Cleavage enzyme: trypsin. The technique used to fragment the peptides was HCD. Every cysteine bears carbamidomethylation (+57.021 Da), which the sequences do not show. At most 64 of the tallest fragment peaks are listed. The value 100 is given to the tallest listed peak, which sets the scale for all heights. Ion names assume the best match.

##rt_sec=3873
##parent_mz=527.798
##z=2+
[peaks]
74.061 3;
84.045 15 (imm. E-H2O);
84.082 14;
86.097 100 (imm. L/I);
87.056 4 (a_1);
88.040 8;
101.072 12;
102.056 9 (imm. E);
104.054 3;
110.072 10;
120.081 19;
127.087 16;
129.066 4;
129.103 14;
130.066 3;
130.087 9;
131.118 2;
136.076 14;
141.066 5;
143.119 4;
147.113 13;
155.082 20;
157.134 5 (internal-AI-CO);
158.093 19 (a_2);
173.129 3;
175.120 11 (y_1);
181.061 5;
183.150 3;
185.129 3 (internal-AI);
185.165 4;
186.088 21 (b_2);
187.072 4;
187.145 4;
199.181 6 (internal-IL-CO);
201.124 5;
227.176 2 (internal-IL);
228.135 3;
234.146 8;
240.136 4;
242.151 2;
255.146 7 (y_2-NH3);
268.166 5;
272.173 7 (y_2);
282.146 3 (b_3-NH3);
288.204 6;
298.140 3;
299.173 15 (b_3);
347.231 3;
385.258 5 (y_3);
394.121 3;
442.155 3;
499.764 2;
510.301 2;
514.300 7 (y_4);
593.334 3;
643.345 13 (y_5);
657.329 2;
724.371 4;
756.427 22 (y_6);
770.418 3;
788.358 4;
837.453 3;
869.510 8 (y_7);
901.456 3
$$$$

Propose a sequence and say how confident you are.
NAILEELPR (very strong)

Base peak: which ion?
You are looking at imm. L/I at m/z 86.097, which corresponds to the immonium ion of leucine or isoleucine.

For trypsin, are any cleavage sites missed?
No, none.